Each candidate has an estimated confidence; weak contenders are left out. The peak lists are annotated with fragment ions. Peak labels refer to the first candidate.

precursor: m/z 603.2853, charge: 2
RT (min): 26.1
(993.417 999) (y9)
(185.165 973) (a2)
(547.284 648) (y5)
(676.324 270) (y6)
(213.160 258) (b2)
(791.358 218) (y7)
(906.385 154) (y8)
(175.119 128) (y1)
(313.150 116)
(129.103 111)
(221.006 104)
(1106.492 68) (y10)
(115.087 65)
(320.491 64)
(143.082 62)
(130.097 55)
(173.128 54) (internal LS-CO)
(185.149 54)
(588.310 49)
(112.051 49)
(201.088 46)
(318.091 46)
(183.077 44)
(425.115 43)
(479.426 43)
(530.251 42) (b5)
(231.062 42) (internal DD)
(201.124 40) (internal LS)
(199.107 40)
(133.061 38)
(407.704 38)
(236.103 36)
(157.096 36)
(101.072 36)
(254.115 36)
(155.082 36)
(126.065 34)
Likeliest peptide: VLSDDEPSTSR [firm, 99%]
Modifications: none; Monoisotopic mass: 1204.5572 Da; Precursor mass error: -0.9 ppm; Matched intensity: 75%; Bonds covered: 7 of 10; Precursor neutral mass: 1204.556 Da

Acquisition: The sample was prepared from Drosophila melanogaster. Digested with trypsin. Spectra from Q Exactive, fragmentation method HCD.